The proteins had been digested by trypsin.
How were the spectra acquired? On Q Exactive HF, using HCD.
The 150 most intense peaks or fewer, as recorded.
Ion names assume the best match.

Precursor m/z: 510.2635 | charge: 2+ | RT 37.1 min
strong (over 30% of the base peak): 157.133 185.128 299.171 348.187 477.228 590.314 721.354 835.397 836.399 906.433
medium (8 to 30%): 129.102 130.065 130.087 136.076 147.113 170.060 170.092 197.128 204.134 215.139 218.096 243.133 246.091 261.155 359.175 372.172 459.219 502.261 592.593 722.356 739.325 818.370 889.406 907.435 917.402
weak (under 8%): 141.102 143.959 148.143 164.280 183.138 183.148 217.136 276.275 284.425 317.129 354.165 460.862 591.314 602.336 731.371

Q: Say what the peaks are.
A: 835.397 [y8]; 157.133 [a2]; 348.187 [y4]; 590.314 [y6]; 906.433 [y9]; 185.128 [b2]; 477.228 [y5]; 721.354 [y7]; 299.171 [b3]; 836.399 [y8 isotope]; 129.102 [y1-18]; 261.155 [y3]; 722.356 [y7 isotope]; 459.219 [y5-18]; 204.134 [y2]; 246.091 [internal-NM]; 215.139 [internal-LE-28]; 818.370 [y8-17]; 907.435 [y9 isotope]; 130.087 [y1-17]; 889.406 [y9-17]; 243.133 [internal-LE]; 218.096 [internal-NM-28]; 359.175 [internal-NML]; 147.113 [y1]; 591.314 [y6 isotope]; 317.129 [internal-ANM]

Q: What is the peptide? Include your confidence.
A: LANMLESGGK
Confidence: very strong
Runners-up: none

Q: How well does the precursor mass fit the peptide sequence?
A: That is an error of +0.7 ppm, since the calculated m/z is 510.2631.

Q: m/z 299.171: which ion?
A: That's b3 at m/z 299.171, in other words the first 3 residues (LAN), charge 1+.

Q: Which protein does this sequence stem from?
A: Putative carboxyphosphonoenolpyruvate mutase (At2g43180, Q9ZW77, Arabidopsis thaliana), residues 269 to 278 (other genes whose proteins hold it: 1).

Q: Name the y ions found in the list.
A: y1, y2, y3, y4, y5, y6, y7, y8 and y9.